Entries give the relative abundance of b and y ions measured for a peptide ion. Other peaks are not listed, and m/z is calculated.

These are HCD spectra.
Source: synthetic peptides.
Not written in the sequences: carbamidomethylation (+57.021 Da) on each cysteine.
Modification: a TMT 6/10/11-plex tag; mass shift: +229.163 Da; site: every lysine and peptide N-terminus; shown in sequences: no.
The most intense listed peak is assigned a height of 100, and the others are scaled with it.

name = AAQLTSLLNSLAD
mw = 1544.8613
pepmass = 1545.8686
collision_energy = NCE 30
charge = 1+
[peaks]
- m/z 301.21 (I 20) b1
- m/z 372.24 (I 28) b2
- m/z 500.30 (I 64) b3
- m/z 613.39 (I 65) b4
- m/z 714.43 (I 57) b5
- m/z 801.47 (I 83) b6
- m/z 914.55 (I 99) b7
- m/z 1027.63 (I 100) b8
- m/z 1141.68 (I 57) b9
- m/z 1228.71 (I 45) b10
- m/z 1341.79 (I 21) b11
- m/z 1412.83 (I 20) b12

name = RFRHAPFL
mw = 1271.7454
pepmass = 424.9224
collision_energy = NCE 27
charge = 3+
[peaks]
- m/z 132.10 (I 51) y1
- m/z 193.64 (I 5) b1(2+)
- m/z 279.17 (I 11) y2
- m/z 345.22 (I 18) b3(2+)
- m/z 376.22 (I 23) y3
- m/z 413.75 (I 25) b4(2+)
- m/z 447.26 (I 7) y4
- m/z 449.27 (I 49) b5(2+)
- m/z 497.80 (I 13) b6(2+)
- m/z 571.33 (I 100) b7(2+)
- m/z 584.32 (I 5) y5

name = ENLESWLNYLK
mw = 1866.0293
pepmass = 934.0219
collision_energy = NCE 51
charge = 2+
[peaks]
- m/z 359.21 (I 84) b1
- m/z 376.28 (I 27) y1
- m/z 473.26 (I 100) b2
- m/z 489.36 (I 9) y2
- m/z 586.34 (I 35) b3
- m/z 652.42 (I 3) y3
- m/z 715.38 (I 52) b4
- m/z 766.47 (I 1) y4
- m/z 802.41 (I 26) b5
- m/z 988.49 (I 3) b6

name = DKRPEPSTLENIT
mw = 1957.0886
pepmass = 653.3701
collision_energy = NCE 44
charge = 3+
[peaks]
- m/z 120.07 (I 58) y1
- m/z 233.15 (I 17) y2
- m/z 345.20 (I 100) b1
- m/z 351.73 (I 6) b2(2+)
- m/z 429.78 (I 32) b3(2+)
- m/z 478.31 (I 8) b4(2+)
- m/z 542.83 (I 94) b5(2+)
- m/z 591.36 (I 10) b6(2+)
- m/z 634.87 (I 54) b7(2+)
- m/z 685.40 (I 86) b8(2+)
- m/z 702.46 (I 9) b2
- m/z 741.94 (I 42) b9(2+)
- m/z 806.46 (I 58) b10(2+)
- m/z 807.46 (I 6) y12(2+)
- m/z 858.56 (I 7) b3
- m/z 863.48 (I 44) b11(2+)
- m/z 1084.65 (I 5) b5
- m/z 1268.74 (I 3) b7